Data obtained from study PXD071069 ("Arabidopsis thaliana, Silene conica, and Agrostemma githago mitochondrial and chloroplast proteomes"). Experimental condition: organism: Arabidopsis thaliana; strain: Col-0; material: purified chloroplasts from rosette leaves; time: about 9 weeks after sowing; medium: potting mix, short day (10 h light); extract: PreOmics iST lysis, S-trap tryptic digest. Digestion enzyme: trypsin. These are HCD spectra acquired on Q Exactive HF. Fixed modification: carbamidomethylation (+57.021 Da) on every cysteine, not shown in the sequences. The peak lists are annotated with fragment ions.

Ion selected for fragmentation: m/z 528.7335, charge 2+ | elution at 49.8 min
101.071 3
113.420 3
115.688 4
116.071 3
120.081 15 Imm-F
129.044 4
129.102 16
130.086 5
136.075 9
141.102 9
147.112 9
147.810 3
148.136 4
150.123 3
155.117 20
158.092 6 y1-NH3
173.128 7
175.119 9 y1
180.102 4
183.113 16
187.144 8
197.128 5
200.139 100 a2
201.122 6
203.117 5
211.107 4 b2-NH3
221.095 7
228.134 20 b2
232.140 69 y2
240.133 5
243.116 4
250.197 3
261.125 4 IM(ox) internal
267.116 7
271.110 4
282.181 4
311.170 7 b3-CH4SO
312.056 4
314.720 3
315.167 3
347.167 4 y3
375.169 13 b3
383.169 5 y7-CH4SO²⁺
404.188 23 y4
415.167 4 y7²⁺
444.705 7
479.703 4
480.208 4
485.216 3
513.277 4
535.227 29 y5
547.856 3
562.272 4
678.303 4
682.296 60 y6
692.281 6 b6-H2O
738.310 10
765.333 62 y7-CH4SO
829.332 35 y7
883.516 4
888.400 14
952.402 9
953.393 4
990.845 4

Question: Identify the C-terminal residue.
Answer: Arginine, i.e. R.

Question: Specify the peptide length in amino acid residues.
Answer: Its length is 9 residues.

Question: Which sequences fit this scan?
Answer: NIM(ox)FMGDGR [confident, 99%]

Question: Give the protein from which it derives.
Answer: Pectinesterase/pectinesterase inhibitor 3 (PME3, O49006, Arabidopsis thaliana), residues 331 to 339 (shared; other genes: 3).

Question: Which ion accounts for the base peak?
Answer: The m/z 200.139 peak is a2, meaning the first 2 residues (NI), charge 1+, minus CO.

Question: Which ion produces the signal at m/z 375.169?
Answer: You are looking at b3 at m/z 375.169, which corresponds to the first 3 residues (NIM), charge 1+.

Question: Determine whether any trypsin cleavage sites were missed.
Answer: Count: 0.